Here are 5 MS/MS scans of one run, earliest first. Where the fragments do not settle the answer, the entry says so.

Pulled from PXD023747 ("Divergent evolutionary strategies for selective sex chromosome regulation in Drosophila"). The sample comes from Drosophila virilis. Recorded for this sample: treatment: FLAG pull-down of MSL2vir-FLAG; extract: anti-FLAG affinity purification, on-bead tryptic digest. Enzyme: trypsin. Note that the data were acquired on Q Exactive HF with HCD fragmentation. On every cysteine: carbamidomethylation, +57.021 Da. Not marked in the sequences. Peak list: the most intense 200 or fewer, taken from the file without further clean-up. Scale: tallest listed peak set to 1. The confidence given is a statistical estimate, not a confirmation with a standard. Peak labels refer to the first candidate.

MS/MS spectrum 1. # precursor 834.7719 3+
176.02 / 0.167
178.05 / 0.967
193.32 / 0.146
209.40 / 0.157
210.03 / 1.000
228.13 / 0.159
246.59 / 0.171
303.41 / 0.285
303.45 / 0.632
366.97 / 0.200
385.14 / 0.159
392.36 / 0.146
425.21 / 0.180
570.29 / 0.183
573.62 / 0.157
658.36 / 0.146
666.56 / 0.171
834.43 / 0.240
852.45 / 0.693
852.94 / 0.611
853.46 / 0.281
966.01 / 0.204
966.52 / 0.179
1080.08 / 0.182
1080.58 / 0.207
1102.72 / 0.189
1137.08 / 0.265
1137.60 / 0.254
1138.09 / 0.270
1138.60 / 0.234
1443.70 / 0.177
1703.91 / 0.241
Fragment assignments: y15 1703.91; y15^2+ 852.45; y17^2+ 966.01; y21^2+ 1137.08; b3 228.13; b7 570.29; y15^2+ 13C 852.94; y17^2+ 13C 966.52
What it could be:
  GAVDGGLNIPHSVKRFPGYSAETK at M+2 [60%]
  another sequence or form [40%]

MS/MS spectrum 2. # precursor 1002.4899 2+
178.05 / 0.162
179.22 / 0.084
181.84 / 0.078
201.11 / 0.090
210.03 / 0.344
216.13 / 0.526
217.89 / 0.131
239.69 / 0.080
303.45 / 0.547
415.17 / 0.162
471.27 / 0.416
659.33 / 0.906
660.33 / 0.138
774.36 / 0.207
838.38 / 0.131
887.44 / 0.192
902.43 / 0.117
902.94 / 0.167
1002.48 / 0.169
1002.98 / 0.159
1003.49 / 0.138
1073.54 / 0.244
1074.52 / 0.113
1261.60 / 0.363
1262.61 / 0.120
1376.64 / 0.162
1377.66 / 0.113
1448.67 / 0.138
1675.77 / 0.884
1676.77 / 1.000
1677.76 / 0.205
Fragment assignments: y4 471.27; y6 659.33; y7 774.36; y8 887.44; y11 1261.60; y12 1376.64; y15 1675.77; y15^2+ 838.38; y16^2+ 902.43; internal-SK 216.13; internal-PMAD 415.17; y6 13C 660.33; y16^2+ 13C 902.94; y11 13C 1262.61; y15 13C 1676.77
What it could be:
  LSKPMADSTWIDGMPARQ [90%]

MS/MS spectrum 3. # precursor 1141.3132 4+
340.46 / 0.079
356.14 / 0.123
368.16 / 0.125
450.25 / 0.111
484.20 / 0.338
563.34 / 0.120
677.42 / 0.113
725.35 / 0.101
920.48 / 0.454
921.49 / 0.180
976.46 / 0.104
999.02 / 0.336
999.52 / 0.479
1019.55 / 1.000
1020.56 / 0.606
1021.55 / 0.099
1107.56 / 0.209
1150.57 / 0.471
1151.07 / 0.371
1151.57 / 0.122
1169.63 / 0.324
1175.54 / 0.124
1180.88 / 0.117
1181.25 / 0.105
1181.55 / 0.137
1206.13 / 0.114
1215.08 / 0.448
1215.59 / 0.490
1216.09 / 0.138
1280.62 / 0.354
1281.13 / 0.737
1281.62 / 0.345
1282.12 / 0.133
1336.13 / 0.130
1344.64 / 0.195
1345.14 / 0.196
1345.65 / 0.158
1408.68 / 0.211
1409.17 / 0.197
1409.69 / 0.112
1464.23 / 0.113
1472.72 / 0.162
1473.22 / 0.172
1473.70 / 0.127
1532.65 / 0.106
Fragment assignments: y9 1169.63; y17^2+ 999.02; y20^2+ 1150.57; y21^2+ 1215.08; y22^2+ 1280.62; y23^2+ 1344.64; y24^2+ 1408.68; y25^2+ 1472.72; y30^3+ 1180.88; b4 450.25; b5 563.34; b8 920.48; b9 1019.55; y23-NH3^2+ 1336.13; internal-PEE 356.14; internal-PEEQ 484.20; y17^2+ 13C 999.52; b9 13C 1020.56; b9 13C2 1021.55; y20^2+ 13C 1151.07; y20^2+ 13C2 1151.57; y21^2+ 13C 1215.59; y21^2+ 13C2 1216.09; y22^2+ 13C 1281.13; y22^2+ 13C2 1281.62; y22^2+ 13C3 1282.12; y23^2+ 13C 1345.14; y23^2+ 13C2 1345.65; y25^2+ 13C 1473.22
What it could be:
  HAQLLLEDVPEEQLQQQMESSEPVVTSQTDTRMNLRNHK at M+3 [75%]
  HAQLLLEDVPEEQ(deam)LQQQMESSEPVVTSQTDTRMNLRNHK at M+2 [5%]
  HAQLLLEDVPEEQLQ(deam)QQMESSEPVVTSQTDTRMNLRNHK at M+2 [5%]
  another sequence or form [15%]

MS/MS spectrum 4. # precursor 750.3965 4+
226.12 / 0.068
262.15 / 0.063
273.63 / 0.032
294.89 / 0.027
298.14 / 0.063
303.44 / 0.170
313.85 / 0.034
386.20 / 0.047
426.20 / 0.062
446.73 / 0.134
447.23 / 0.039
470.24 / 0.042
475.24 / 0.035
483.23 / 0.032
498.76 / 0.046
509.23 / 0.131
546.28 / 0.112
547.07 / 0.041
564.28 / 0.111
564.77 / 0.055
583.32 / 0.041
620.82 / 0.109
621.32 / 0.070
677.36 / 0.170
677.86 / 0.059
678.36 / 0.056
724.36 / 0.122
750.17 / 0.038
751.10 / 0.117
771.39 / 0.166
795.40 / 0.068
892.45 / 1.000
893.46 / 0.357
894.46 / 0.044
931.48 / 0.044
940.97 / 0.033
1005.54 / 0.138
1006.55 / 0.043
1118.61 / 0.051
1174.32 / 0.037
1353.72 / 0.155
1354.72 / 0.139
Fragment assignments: y2 262.15; b3 226.12; b10^2+ 564.28; b11^2+ 620.82; b12 1353.72; b12^2+ 677.36; b11^2+ 13C 621.32; b12^2+ 13C 677.86; b12^2+ 13C2 678.36; b12 13C 1354.72
What it could be:
  GPACLHTLYNLLLAPFDDLLPSGASVSR at M+1 [55%]
  another sequence or form [45%]

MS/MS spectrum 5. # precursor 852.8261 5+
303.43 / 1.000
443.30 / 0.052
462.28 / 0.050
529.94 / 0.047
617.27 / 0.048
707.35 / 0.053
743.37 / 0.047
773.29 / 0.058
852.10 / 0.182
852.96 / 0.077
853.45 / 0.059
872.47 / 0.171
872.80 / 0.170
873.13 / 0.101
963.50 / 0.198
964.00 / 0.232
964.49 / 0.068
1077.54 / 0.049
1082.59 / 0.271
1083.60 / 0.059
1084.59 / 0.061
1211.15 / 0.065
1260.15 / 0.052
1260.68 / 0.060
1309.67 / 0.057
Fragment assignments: y4 443.30; y10 1082.59; y14^2+ 743.37; y18^2+ 963.50; y20^2+ 1077.54; y25^3+ 872.47; y25^3+ 13C 872.80; y25^3+ 13C2 873.13; y18^2+ 13C 964.00; y10 13C 1083.60
What it could be:
  SNDGNTSIPEFAYVM(ox)PPPAVVEPTLESQSTPSPTEQPAKK at M+3 [45%]
  SN(deam)DGNTSIPEFAYVM(ox)PPPAVVEPTLESQSTPSPTEQPAKK at M+2 [5%]
  SNDGN(deam)TSIPEFAYVM(ox)PPPAVVEPTLESQSTPSPTEQPAKK at M+2 [5%]
  another sequence or form [45%]